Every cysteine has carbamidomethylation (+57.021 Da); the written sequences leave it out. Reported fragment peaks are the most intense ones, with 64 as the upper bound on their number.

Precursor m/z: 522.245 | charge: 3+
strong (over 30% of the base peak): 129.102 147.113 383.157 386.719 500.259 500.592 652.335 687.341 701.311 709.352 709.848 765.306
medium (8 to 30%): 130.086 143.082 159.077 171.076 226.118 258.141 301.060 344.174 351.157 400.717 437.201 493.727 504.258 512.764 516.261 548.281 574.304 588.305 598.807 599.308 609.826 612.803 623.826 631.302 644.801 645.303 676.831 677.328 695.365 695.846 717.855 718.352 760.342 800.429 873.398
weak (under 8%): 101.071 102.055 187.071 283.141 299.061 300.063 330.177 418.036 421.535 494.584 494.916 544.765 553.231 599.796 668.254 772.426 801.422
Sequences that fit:
* TRDKGEIPDDM(+15.99)GSK 90%
Modified residues: oxidation on M11; Intensity explained: 36%; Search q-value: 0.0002; From protein: Disks large homolog 1 (DLG1, Q12959); Residues: 664-677; Species: Homo sapiens; Stretches of unproven order: T1-E6, D10-S13
Fragment ions: 102.055 (immonium E) | 129.102 (y1-H2O) | 130.086 (y1-NH3) | 147.113 (y1) | 344.174 (b6^2) | 351.157 (y7-CH4SO^2) | 383.157 (y7^2) | 400.717 (b7^2) | 553.231 (y5) | 668.254 (y6) | 687.341 (b6) | 701.311 (y7-CH4SO) | 765.306 (y7) | 772.426 (a7) | 800.429 (b7)

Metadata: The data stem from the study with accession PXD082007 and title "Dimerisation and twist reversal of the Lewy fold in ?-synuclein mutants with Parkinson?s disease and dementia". The analysed material came from Homo sapiens. Sample conditions: material: brain; extract: sarkosyl-insoluble fraction; method: label-free LC-MS/MS, Q Exactive Plus. Cleavage enzyme: trypsin. The technique used to fragment the peptides was HCD.